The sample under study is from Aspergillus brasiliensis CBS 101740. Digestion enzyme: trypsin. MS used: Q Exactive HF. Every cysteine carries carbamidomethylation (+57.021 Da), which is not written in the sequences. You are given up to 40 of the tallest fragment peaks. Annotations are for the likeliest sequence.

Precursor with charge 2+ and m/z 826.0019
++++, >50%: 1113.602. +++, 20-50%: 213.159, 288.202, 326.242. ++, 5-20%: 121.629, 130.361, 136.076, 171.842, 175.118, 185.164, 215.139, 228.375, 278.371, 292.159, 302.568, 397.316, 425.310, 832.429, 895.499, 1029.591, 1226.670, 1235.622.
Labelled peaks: 1113.602 is y11+, 326.242 is b3+, 213.159 is b2+, 288.202 is y2+, 425.310 is b4+, 185.164 is a2+, 832.429 is y8+, 397.316 is a4+, 175.118 is y1+
Likeliest peptide: VIIVIPAIPGFAGDLR
Confidence: 90%
Mods: none
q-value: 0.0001
Protein: Phospholipase (ASPBRDRAFT_29331, A0A1L9ULB3)
Species: Aspergillus brasiliensis
Observed mass: 1649.989 Da